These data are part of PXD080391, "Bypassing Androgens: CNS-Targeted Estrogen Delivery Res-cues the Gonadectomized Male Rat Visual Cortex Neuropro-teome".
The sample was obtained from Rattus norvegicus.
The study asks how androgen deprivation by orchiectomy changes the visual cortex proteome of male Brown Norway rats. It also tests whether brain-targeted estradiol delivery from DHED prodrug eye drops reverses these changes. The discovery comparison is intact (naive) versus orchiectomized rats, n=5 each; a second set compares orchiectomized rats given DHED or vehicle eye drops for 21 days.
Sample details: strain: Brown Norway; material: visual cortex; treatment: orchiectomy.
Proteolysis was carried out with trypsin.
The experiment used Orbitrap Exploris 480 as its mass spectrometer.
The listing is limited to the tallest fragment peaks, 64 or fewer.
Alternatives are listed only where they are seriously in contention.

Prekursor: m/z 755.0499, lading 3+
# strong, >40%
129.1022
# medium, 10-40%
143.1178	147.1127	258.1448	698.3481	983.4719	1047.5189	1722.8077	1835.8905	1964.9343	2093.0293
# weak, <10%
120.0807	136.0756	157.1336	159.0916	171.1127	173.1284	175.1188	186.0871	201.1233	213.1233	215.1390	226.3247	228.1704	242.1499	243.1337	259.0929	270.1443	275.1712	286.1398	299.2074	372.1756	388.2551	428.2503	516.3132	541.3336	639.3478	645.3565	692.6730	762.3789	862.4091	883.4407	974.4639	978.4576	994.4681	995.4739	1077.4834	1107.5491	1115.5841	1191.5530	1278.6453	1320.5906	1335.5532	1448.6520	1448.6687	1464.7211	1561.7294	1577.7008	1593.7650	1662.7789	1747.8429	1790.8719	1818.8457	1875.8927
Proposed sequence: AVKELEEWYARQDEQLQK (0.99)
Mass error: -0.1 ppm; Explained intensity: 73%; Backbone bonds with an ion: 13 of 17; From protein: Clathrin light chain A (Clta, P08081); Position in protein: 139-156; Species: Rattus norvegicus; Precursor neutral mass: 2262.128 Da; Residues whose order the peaks leave open: A1-V2, A10-D13
Explained peaks: [(129.1022, "y1-H2O"), (136.0756, "imm(Y)"), (143.1178, "a2"), (147.1127, "y1"), (159.0916, "imm(W)"), (171.1127, "b2"), (215.1390, "EL-CO internal"), (228.1704, "VK internal"), (242.1499, "QL internal"), (243.1337, "EL internal"), (258.1448, "y2-NH3"), (259.0929, "EE internal"), (275.1712, "y2"), (299.2074, "b3"), (372.1756, "ELE internal"), (388.2551, "y3"), (428.2503, "b4"), (516.3132, "y4"), (541.3336, "b5"), (645.3565, "y5"), (698.3481, "y16+++"), (974.4639, "y15-NH3++"), (1115.5841, "y9"), (1278.6453, "y10"), (1464.7211, "y11"), (1593.7650, "y12"), (1722.8077, "y13"), (1747.8429, "b14"), (1835.8905, "y14"), (1875.8927, "b15"), (1964.9343, "y15"), (2093.0293, "y16")]